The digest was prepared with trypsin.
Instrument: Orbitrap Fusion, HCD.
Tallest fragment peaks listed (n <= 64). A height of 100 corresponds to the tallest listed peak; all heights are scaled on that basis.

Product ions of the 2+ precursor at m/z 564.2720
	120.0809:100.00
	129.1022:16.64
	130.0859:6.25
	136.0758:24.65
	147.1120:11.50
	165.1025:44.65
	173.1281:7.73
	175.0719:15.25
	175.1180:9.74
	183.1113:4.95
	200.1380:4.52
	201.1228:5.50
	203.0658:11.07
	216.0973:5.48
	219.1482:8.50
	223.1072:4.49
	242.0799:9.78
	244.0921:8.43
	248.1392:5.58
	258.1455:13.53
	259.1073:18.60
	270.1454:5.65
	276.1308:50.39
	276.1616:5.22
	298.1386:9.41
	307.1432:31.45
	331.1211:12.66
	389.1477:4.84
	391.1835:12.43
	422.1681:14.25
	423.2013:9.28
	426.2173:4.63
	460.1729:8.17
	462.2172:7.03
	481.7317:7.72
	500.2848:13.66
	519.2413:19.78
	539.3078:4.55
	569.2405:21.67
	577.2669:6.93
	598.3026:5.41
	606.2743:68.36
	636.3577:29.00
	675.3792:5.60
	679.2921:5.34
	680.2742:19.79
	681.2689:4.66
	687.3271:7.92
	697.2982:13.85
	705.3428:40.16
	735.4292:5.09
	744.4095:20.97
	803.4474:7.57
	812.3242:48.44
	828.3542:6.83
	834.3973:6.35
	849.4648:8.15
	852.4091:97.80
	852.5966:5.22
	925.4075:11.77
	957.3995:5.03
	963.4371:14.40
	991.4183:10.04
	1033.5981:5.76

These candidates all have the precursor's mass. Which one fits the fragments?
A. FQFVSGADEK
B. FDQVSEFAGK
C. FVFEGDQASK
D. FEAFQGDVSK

The answer is FQFVSGADEK, option A.

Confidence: 99%
Fragment ions:
ion	m/z
imm. F	120.0809
y1-H2O	129.1022
y1-NH3	130.0859
y1	147.1120
internal-SGA	216.0973
internal-GAD	244.0921
a2	248.1392
y2-H2O	258.1455
b2-NH3	259.1073
b2	276.1308
y3	391.1835
b3	423.2013
y4	462.2172
y9-H2O++	481.7317
y5	519.2413
y6	606.2743
y7-H2O	687.3271
y7	705.3428
y8-H2O	834.3973
y8	852.4091
b9-H2O	963.4371